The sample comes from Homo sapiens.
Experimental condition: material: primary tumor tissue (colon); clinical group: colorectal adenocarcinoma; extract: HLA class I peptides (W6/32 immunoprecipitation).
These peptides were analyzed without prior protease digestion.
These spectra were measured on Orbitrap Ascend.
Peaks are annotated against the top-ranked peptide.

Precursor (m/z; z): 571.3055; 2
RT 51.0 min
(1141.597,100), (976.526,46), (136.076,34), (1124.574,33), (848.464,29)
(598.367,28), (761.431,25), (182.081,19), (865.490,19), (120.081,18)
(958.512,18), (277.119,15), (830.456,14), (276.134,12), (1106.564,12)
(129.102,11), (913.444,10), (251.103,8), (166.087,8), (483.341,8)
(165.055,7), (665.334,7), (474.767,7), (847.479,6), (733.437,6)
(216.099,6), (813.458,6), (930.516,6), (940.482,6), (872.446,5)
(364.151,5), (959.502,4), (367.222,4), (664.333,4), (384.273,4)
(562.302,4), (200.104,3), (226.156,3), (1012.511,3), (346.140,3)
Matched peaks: y1 +F 166.087, b3 +RKV 384.273, b4 +V 483.341, b5 +D 598.367, b6 +Y 761.431, b7 +S 848.464, b8 +Q 976.526, y2-H2O 276.134, y2-NH3 277.119, y3-NH3 364.151, b7-H2O 830.456, b8-H2O 958.512, b8-NH3 959.502, a6 733.437, prec-H2O 2+ 562.302, prec 1141.597, int. SQ 216.099, int. YS 251.103, F immonium 120.081, Y immonium 136.076
Top candidate: RKVVDYSQF
How sure: confident, 99%
PTMs: none
Elemental formula: C52H80N14O15
Calculated monoisotopic mass: 1140.5928 Da
Precursor mass error: +3.2 ppm
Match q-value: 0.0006
Taxon: Homo sapiens
Order not shown by the fragments: R1-V3